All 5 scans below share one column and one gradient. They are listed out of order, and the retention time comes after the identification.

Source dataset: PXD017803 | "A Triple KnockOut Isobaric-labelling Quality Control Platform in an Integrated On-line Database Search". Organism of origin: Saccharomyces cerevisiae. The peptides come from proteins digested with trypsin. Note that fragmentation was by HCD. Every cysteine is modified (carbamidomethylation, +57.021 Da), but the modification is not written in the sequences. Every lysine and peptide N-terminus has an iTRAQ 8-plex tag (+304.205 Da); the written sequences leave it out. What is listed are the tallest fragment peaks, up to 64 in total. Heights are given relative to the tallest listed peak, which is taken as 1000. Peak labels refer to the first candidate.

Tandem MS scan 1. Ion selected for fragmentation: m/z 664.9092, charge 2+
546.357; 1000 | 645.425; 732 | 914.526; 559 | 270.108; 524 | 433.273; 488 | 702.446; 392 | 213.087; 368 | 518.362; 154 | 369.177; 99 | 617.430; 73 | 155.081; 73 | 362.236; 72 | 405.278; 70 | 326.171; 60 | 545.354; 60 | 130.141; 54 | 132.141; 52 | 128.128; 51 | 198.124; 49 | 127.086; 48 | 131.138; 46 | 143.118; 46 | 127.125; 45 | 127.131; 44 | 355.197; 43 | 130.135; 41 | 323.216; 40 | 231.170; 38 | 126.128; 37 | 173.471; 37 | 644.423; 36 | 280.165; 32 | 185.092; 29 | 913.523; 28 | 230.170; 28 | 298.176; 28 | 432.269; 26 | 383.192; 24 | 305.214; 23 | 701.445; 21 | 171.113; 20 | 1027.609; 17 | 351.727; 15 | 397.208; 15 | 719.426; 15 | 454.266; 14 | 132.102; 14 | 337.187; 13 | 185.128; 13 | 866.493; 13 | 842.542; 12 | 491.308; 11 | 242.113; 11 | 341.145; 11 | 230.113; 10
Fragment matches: 132.102 -> y_1 +L, 231.170 -> y_2 +V, 362.236 -> b_1 +G, 433.273 -> b_2 +A, 546.357 -> b_3 +I, 645.425 -> b_4 +V, 702.446 -> b_5 +G, 914.526 -> b_7 +PD, 1027.609 -> b_8 +L, 405.278 -> a_2, 518.362 -> a_3, 617.430 -> a_4, 127.086 -> GP-CO internal, 143.118 -> AV-CO internal, 155.081 -> GP internal, 171.113 -> AV internal, 185.092 -> PD-CO internal, 185.128 -> AI internal, 213.087 -> PD internal, 270.108 -> GPD internal, 326.171 -> PDL internal, 369.177 -> VGPD internal, 383.192 -> GPDL internal, 397.208 -> PDLA internal, 305.214 -> whole tag
Top candidate: GAIVGPDLAVL
How sure: 0.99
RT: 38.0 min

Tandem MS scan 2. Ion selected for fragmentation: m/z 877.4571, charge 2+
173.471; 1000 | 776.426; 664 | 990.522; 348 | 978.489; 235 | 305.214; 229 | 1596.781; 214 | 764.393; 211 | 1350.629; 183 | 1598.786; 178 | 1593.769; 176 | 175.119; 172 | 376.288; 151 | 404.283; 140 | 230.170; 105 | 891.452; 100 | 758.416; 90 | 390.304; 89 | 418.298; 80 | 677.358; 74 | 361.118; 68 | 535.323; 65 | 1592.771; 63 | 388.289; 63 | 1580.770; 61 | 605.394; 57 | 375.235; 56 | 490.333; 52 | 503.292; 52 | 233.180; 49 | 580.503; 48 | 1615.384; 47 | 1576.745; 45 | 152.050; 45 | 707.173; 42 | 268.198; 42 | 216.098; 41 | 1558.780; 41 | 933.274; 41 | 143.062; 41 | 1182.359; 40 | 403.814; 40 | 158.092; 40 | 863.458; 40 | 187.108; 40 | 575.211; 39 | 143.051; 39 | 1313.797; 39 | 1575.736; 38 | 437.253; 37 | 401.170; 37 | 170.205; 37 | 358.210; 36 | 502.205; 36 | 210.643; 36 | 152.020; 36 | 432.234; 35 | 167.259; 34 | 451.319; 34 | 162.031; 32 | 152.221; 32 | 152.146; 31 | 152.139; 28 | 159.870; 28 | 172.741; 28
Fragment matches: 175.119 -> y_1 +R, 375.235 -> y_3 +LS, 503.292 -> y_4 +Q, 677.358 -> y_6 +SS, 776.426 -> y_7 +V, 891.452 -> y_8 +D, 990.522 -> y_9 +V, 1350.629 -> y_12 +MND, 404.283 -> b_1 +V, 535.323 -> b_2 +M, 764.393 -> b_4 +ND, 863.458 -> b_5 +V, 978.489 -> b_6 +D, 158.092 -> y_1-NH3, 358.210 -> y_3-NH3, 758.416 -> y_7-H2O, 376.288 -> a_1, 187.108 -> VS internal, 216.098 -> SQ internal, 361.118 -> MND internal, 305.214 -> whole tag
Top candidate: VMNDVDVSSQLSR
How sure: 0.99
RT: 17.3 min

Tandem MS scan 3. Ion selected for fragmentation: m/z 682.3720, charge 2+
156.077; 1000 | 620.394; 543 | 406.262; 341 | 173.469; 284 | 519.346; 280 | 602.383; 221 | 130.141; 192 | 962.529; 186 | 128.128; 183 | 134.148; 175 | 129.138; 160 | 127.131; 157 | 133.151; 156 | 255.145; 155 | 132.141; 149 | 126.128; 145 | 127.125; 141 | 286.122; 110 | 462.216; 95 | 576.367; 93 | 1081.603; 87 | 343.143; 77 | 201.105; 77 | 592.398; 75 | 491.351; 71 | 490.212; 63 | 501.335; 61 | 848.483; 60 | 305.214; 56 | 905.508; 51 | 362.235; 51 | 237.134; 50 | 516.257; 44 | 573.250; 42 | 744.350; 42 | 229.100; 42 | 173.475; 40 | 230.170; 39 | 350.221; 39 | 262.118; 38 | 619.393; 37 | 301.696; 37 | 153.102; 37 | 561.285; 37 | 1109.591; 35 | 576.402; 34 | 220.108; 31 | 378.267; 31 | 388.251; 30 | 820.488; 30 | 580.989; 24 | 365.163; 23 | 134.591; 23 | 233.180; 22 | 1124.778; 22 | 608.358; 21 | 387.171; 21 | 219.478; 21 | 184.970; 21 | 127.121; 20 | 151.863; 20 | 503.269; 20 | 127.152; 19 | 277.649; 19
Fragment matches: 156.077 -> y_1 +H, 255.145 -> y_2 +V, 516.257 -> y_5 +GGF, 744.350 -> y_7 +PM, 406.262 -> b_1 +T, 519.346 -> b_2 +I, 620.394 -> b_3 +T, 848.483 -> b_5 +PM, 905.508 -> b_6 +G, 962.529 -> b_7 +G, 1109.591 -> b_8 +F, 237.134 -> y_2-H2O, 501.335 -> b_2-H2O, 602.383 -> b_3-H2O, 378.267 -> a_1, 491.351 -> a_2, 592.398 -> a_3, 820.488 -> a_5, 1081.603 -> a_8, 201.105 -> PM-CO internal, 229.100 -> PM internal, 262.118 -> GGF internal, 286.122 -> PMG internal, 343.143 -> PMGG internal, 387.171 -> TPMG internal, 490.212 -> PMGGF internal, 305.214 -> whole tag
Top candidate: TITPMGGFVH
How sure: 0.99
RT: 20.7 min

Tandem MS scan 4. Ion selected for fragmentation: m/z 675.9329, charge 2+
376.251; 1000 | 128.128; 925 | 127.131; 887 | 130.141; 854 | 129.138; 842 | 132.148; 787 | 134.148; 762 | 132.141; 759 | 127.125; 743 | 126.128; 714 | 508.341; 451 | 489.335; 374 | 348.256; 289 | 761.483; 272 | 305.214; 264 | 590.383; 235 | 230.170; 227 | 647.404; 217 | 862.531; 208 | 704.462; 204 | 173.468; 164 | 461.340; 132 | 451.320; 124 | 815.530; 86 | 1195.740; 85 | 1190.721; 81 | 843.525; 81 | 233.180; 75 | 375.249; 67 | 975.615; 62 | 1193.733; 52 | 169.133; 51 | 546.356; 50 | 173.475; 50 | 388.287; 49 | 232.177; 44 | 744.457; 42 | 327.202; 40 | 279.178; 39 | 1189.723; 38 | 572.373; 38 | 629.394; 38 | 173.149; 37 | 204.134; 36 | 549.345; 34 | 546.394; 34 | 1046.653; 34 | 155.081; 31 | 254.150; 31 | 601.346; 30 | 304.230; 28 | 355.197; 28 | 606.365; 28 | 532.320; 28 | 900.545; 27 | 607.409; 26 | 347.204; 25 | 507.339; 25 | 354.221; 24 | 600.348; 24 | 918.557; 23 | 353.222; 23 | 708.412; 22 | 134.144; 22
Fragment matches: 451.320 -> y_1 +K, 508.341 -> y_2 +G, 607.409 -> y_3 +V, 704.462 -> y_4 +P, 761.483 -> y_5 +G, 862.531 -> y_6 +T, 975.615 -> y_7 +I, 376.251 -> b_1 +A, 489.335 -> b_2 +I, 590.383 -> b_3 +T, 647.404 -> b_4 +G, 744.457 -> b_5 +P, 843.525 -> b_6 +V, 900.545 -> b_7 +G, 572.373 -> b_3-H2O, 629.394 -> b_4-H2O, 348.256 -> a_1, 461.340 -> a_2, 815.530 -> a_6, 254.150 -> GPV internal, 355.197 -> TGPV internal, 305.214 -> whole tag
Top candidate: AITGPVGK
How sure: 0.99
RT: 10.1 min

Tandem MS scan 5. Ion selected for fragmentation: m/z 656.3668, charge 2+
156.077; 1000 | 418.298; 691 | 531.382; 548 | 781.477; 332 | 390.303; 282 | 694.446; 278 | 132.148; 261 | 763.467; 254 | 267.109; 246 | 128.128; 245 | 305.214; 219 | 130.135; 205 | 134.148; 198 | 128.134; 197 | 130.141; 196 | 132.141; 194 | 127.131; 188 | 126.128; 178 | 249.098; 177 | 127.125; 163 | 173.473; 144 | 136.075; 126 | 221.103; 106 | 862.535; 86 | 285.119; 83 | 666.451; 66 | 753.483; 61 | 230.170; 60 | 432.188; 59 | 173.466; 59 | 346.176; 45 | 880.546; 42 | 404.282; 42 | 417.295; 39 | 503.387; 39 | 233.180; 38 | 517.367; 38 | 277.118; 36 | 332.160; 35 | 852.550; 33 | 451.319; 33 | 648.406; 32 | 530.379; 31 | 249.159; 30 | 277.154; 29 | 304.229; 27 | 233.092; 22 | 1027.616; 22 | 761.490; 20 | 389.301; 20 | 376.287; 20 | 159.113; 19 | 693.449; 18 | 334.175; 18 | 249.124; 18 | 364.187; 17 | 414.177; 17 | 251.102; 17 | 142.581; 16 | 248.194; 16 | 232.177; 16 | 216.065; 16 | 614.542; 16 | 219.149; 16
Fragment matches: 156.077 -> y_1 +H, 285.119 -> y_2 +E, 432.188 -> y_3 +F, 418.298 -> b_1 +I, 531.382 -> b_2 +I, 694.446 -> b_3 +Y, 781.477 -> b_4 +S, 880.546 -> b_5 +V, 1027.616 -> b_6 +F, 267.109 -> y_2-H2O, 414.177 -> y_3-H2O, 763.467 -> b_4-H2O, 862.535 -> b_5-H2O, 390.303 -> a_1, 503.387 -> a_2, 666.451 -> a_3, 753.483 -> a_4, 852.550 -> a_5, 233.092 -> YS-H2O internal, 249.124 -> FE-CO internal, 249.159 -> IY-CO internal, 251.102 -> YS internal, 277.118 -> FE internal, 277.154 -> IY internal, 334.175 -> SVF internal, 346.176 -> IYS-H2O internal, 364.187 -> IYS internal, 136.075 -> imm. Y, 305.214 -> whole tag
Top candidate: IIYSVFEH
How sure: 0.99
RT: 33.7 min